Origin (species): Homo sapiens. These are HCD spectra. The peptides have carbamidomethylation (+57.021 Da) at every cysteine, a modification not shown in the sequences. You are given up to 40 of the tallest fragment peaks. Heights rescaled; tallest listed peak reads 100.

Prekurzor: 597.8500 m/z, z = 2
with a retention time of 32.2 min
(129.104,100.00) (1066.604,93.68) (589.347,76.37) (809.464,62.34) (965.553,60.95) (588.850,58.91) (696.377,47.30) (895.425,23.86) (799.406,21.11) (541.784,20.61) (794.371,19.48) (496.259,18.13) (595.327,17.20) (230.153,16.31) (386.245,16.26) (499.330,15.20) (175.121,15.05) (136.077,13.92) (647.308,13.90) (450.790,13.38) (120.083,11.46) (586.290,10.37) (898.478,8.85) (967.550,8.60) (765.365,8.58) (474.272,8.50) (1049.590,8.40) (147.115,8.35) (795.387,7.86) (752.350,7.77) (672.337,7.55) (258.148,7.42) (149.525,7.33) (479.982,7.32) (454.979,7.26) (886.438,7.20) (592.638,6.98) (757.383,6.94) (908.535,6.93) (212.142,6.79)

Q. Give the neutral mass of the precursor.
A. 1193.685 Da, from (m/z − 1.00728) × 2.

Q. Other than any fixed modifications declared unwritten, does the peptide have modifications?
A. None.

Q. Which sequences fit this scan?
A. KTGVLTVASYR
Confidence in the match: secure, 99%

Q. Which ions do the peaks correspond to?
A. 175.121 = y1; 496.259 = y4; 595.327 = y5; 696.377 = y6; 809.464 = y7; 908.535 = y8; 965.553 = y9; 1066.604 = y10; 230.153 = b2; 386.245 = b4; 499.330 = b5; 474.272 = y9-H2O²⁺; 212.142 = b2-H2O; 588.850 = prec-H2O²⁺; 258.148 = internal TGV; 136.077 = imm Y; 589.347 = prec-H2O²⁺ M+1